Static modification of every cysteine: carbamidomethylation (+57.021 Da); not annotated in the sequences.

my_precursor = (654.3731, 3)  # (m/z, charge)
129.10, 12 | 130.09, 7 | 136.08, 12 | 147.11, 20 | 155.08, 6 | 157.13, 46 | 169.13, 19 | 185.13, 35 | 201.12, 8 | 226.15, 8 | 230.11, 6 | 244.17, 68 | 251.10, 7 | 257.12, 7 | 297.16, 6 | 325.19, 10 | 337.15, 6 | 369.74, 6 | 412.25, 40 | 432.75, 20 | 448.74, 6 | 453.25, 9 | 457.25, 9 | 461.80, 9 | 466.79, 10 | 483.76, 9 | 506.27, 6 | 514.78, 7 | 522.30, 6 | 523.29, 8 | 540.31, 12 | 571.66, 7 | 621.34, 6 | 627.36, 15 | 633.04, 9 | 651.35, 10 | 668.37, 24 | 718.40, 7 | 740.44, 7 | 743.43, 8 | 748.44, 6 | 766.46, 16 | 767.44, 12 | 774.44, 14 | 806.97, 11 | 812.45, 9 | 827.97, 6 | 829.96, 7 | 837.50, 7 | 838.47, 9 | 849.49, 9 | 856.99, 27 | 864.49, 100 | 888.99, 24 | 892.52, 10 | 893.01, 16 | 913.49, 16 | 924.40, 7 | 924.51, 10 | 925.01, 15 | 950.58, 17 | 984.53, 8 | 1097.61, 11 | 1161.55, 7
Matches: {"LATQLRGPLM[+15.9949]PVQQPAPK": "99%"}
PTMs: oxidation on M10
Formula: C87H149N25O24S
Error: +2.4 ppm
Share of listed intensity explained: 75%
Source protein: 60S ribosomal protein L13 (LOC113497028, A0A7E5VV98)
Location: 144-161
Taxon: Trichoplusia ni
Peak identities:
129.10, 12 (y1-H2O) | 130.09, 7 (y1-NH3) | 136.08, 12 (?) | 147.11, 20 (y1) | 155.08, 6 (int(GP)) | 157.13, 46 (a2) | 169.13, 19 (?) | 185.13, 35 (b2) | 201.12, 8 (?) | 226.15, 8 (y2-H2O) | 230.11, 6 (int(TQ)) | 244.17, 68 (y2) | 251.10, 7 (?) | 257.12, 7 (int(QQ)) | 297.16, 6 (int(QPA)) | 325.19, 10 (int(PVQ)) | 337.15, 6 (?) | 369.74, 6 (?) | 412.25, 40 (y4) | 432.75, 20 (y8(2+)) | 448.74, 6 (?) | 453.25, 9 (int(PVQQ)) | 457.25, 9 (int(LM[+15.9949]PV)) | 461.80, 9 (?) | 466.79, 10 (b9-H2O(2+)) | 483.76, 9 (?) | 506.27, 6 (y9(2+)) | 514.78, 7 (?) | 522.30, 6 (?) | 523.29, 8 (y5-NH3) | 540.31, 12 (y5) | 571.66, 7 (?) | 621.34, 6 (int(PVQQPA)) | 627.36, 15 (?) | 633.04, 9 (parent-CH4SO(3+)) | 651.35, 10 (y6-NH3) | 668.37, 24 (y6) | 718.40, 7 (?) | 740.44, 7 (b7) | 743.43, 8 (?) | 748.44, 6 (?) | 766.46, 16 (?) | 767.44, 12 (y7) | 774.44, 14 (y14(2+)) | 806.97, 11 (?) | 812.45, 9 (?) | 827.97, 6 (?) | 829.96, 7 (y15-NH3(2+)) | 837.50, 7 (b8) | 838.47, 9 (y15(2+)) | 849.49, 9 (?) | 856.99, 27 (y16-CH4SO(2+)) | 864.49, 100 (y8) | 888.99, 24 (y16(2+)) | 892.52, 10 (y17-CH4SO(2+)) | 893.01, 16 (y17-CH4SO(2+) 13C) | 913.49, 16 (?) | 924.40, 7 (?) | 924.51, 10 (y17(2+)) | 925.01, 15 (y17(2+) 13C) | 950.58, 17 (b9) | 984.53, 8 (?) | 1097.61, 11 (b10) | 1161.55, 7 (?)

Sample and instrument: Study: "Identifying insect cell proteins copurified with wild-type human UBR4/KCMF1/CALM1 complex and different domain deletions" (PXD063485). Species sampled: Trichoplusia ni. Sample conditions: strain: High Five cells; material: purified recombinant human UBR4/KCMF1/CALM1 complex with copurified insect proteins; extract: HisTrap affinity and size-exclusion purification. Proteins were digested with trypsin. Mass spectrometer: Orbitrap Exploris 480. Fragmentation method: HCD.